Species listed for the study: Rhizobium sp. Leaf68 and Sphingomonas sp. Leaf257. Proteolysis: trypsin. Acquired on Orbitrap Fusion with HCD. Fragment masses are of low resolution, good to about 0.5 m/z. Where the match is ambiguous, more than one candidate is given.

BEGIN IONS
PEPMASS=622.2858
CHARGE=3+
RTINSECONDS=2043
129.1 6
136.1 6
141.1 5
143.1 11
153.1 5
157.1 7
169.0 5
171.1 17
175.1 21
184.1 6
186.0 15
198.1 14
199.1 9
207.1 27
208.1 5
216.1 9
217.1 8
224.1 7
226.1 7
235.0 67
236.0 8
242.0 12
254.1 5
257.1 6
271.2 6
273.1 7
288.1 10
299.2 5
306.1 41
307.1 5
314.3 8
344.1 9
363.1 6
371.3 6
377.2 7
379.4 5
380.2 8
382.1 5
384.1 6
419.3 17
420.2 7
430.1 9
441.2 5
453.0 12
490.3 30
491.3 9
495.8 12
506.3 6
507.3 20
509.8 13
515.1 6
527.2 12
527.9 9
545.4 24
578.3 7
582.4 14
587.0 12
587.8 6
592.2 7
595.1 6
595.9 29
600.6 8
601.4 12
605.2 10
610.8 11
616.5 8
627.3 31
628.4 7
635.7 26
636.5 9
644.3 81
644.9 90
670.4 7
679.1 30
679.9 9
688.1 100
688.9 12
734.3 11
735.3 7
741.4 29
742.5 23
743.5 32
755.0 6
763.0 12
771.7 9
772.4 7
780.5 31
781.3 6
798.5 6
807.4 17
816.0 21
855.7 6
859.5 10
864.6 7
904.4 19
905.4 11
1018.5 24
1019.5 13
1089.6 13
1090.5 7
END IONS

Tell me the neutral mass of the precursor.
1863.836 Da [(m/z − 1.00728) × 3].

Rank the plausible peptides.
M[+15.9949]SAGQSPTANYNHALMR
Estimated probability: 99%
Close rivals: none in contention

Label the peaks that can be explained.
136.1 imm Y, 157.1 y1-H2O, 175.1 y1, 207.1 a2, 235.0 b2, 288.1 b3-H2O or y2-H2O, 306.1 y2 or b3, 314.3 y5²⁺, 363.1 b4, 371.3 y6²⁺, 419.3 y3, 420.2 y3 isotope, 453.0 y7²⁺ or y12-H2O³⁺, 490.3 y4, 509.8 y8²⁺, 545.4 y9²⁺, 578.3 b6, 587.0 y10-H2O²⁺, 595.9 y10²⁺, 610.8 b12-H2O²⁺, 627.3 y5, 628.4 y5 isotope, 644.3 y11²⁺, 688.1 y12²⁺, 741.4 y6, 780.5 y14²⁺ or b15²⁺, 816.0 y15²⁺, 859.5 y16²⁺, 904.4 y7, 905.4 y7 isotope, 1018.5 y8, 1019.5 y8 isotope, 1089.6 y9, 1090.5 y9 isotope

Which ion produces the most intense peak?
The ion at m/z 688.1 is y12²⁺, corresponding to the last 12 residues (SPTANYNHALMR), charge 2+.

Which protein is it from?
Glutathione-independent formaldehyde dehydrogenase (HLV41_18970, A0A7Y7USL1, Sphingomonas sanguinis), residues 339 to 355; number of other genes with the same peptide: 1.